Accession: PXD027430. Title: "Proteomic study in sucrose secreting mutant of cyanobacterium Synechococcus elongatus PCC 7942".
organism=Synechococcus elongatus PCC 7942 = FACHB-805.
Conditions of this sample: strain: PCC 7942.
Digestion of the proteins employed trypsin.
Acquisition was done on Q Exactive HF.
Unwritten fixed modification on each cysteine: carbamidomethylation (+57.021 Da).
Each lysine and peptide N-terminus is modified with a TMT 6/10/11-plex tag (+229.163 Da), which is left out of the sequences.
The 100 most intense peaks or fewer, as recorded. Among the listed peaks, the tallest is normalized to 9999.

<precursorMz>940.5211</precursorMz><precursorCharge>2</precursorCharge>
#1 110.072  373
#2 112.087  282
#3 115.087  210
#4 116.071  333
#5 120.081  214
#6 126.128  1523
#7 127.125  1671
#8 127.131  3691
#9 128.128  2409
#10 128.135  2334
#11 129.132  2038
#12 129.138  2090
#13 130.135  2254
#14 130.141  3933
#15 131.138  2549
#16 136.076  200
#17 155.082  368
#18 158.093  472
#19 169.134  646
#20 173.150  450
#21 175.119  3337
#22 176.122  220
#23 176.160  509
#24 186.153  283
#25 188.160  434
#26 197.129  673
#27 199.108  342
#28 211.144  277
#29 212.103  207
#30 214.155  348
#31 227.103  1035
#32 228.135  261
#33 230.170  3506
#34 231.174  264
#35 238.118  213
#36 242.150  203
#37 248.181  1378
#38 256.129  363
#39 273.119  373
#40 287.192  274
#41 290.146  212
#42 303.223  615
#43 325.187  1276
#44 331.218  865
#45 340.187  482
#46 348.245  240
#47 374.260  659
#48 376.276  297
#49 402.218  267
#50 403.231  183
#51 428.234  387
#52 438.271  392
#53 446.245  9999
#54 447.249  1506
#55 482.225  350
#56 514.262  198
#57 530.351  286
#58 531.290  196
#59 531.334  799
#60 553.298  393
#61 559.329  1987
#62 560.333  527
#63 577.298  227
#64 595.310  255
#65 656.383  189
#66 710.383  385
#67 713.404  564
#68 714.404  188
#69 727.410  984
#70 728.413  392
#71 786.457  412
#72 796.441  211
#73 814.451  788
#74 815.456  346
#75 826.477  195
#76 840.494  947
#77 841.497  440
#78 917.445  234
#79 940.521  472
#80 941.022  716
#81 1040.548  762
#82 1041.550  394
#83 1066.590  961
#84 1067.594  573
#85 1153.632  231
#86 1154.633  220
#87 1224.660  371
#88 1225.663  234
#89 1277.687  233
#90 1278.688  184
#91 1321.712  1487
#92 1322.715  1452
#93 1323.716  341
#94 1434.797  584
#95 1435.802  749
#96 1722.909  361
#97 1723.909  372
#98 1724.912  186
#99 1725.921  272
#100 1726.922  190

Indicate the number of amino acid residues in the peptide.
The peptide has 15 residues.

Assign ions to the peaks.
175.119,y1 +R
290.146,y2 +D
403.231,y3 +L
531.290,y4 +Q
727.410,y6 +PV
840.494,y7 +I
1066.590,y9 +PE
1224.660,y11 +GT
1321.712,y12 +P
1434.797,y13 +L
331.218,b1 +T
446.245,b2 +D
559.329,b3 +L
656.383,b4 +P
713.404,b5 +G
814.451,b6 +T
1040.548,b8 +PE
1153.632,b9 +I
158.093,y1-NH3
273.119,y2-NH3
514.262,y4-NH3
710.383,y6-NH3
428.234,b2-H2O
796.441,b6-H2O
303.223,a1
531.334,a3
786.457,a6
940.521,precursor 2+
155.082,int PG
169.134,int PV-CO
197.129,int PV
199.108,int TP
211.144,int LP
214.155,int QL-CO
227.103,int PE
228.135,int VQ
238.118,int PGT-H2O
242.150,int QL
256.129,int PGT
325.187,int PVQ
340.187,int PEI
438.271,int IPVQ
482.225,int PGTPE
553.298,int PVQLD
595.310,int PGTPEI
112.087,imm(R-NH3)
230.170,whole tag
126.128,tag reporter
127.125,tag reporter
127.131,tag reporter
128.128,tag reporter
128.135,tag reporter
129.132,tag reporter
129.138,tag reporter
130.135,tag reporter
130.141,tag reporter
131.138,tag reporter
176.122,y1 isotope
231.174,whole tag isotope
447.249,b2 isotope
560.333,b3 isotope
714.404,b5 isotope
728.413,y6 isotope
815.456,b6 isotope
841.497,y7 isotope
941.022,precursor 2+ isotope
1041.550,b8 isotope
1067.594,y9 isotope
1154.633,b9 isotope
1225.663,y11 isotope
1322.715,y12 isotope
1323.716,y12 2nd isotope
1435.802,y13 isotope

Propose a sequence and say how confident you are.
TDLPGTPEIPVQLDR
Match confidence: 99%
Alternatives: nothing close